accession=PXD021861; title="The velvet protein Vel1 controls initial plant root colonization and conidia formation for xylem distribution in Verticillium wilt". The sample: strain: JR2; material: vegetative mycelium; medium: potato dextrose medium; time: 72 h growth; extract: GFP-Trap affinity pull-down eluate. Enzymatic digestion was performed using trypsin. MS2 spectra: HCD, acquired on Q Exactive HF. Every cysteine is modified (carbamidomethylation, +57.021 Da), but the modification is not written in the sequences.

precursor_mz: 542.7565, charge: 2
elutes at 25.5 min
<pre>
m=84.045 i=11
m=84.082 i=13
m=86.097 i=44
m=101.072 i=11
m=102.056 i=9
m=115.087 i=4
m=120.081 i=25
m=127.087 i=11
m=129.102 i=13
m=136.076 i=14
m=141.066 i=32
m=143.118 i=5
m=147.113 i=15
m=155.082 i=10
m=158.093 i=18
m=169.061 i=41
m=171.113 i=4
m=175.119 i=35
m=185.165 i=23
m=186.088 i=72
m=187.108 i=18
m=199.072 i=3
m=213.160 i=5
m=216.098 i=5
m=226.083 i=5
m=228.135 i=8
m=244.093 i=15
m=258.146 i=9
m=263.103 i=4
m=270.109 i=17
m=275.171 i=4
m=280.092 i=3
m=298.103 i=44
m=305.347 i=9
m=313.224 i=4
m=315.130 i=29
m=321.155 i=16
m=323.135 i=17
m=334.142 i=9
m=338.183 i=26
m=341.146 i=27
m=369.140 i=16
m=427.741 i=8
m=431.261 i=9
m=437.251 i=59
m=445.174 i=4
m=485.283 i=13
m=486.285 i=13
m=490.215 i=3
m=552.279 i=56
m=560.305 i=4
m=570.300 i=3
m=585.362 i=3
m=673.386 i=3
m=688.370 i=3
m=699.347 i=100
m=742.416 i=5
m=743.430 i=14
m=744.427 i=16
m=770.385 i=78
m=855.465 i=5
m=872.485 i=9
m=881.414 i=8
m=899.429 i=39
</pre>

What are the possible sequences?
ANEAFDVYR
How sure: near certain

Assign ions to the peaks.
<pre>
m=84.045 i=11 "immonium E-H2O"
m=84.082 i=13 "?"
m=86.097 i=44 "?"
m=101.072 i=11 "?"
m=102.056 i=9 "immonium E"
m=115.087 i=4 "?"
m=120.081 i=25 "immonium F"
m=127.087 i=11 "?"
m=129.102 i=13 "?"
m=136.076 i=14 "immonium Y"
m=141.066 i=32 "?"
m=143.118 i=5 "?"
m=147.113 i=15 "?"
m=155.082 i=10 "?"
m=158.093 i=18 "a2"
m=169.061 i=41 "b2-NH3"
m=171.113 i=4 "?"
m=175.119 i=35 "y1"
m=185.165 i=23 "?"
m=186.088 i=72 "b2"
m=187.108 i=18 "?"
m=199.072 i=3 "?"
m=213.160 i=5 "?"
m=216.098 i=5 "internal-NE-CO"
m=226.083 i=5 "internal-NE-H2O"
m=228.135 i=8 "?"
m=244.093 i=15 "internal-NE"
m=258.146 i=9 "?"
m=263.103 i=4 "internal-FD"
m=270.109 i=17 "?"
m=275.171 i=4 "?"
m=280.092 i=3 "?"
m=298.103 i=44 "b3-NH3"
m=305.347 i=9 "?"
m=313.224 i=4 "?"
m=315.130 i=29 "b3"
m=321.155 i=16 "y2-NH3"
m=323.135 i=17 "?"
m=334.142 i=9 "internal-AFD"
m=338.183 i=26 "y2"
m=341.146 i=27 "?"
m=369.140 i=16 "b4-NH3"
m=427.741 i=8 "?"
m=431.261 i=9 "?"
m=437.251 i=59 "y3"
m=445.174 i=4 "?"
m=485.283 i=13 "?"
m=486.285 i=13 "?"
m=490.215 i=3 "?"
m=552.279 i=56 "y4"
m=560.305 i=4 "?"
m=570.300 i=3 "?"
m=585.362 i=3 "?"
m=673.386 i=3 "?"
m=688.370 i=3 "?"
m=699.347 i=100 "y5"
m=742.416 i=5 "?"
m=743.430 i=14 "?"
m=744.427 i=16 "?"
m=770.385 i=78 "y6"
m=855.465 i=5 "?"
m=872.485 i=9 "?"
m=881.414 i=8 "y7-H2O"
m=899.429 i=39 "y7"
</pre>
Likely also present: VLQALEGVQK [z=2] - 147.113 y1 | 213.160 b2 | 275.171 y2 | 431.261 y4 | 560.305 y5 | 673.386 y6 | 744.427 y7 | 872.485 y8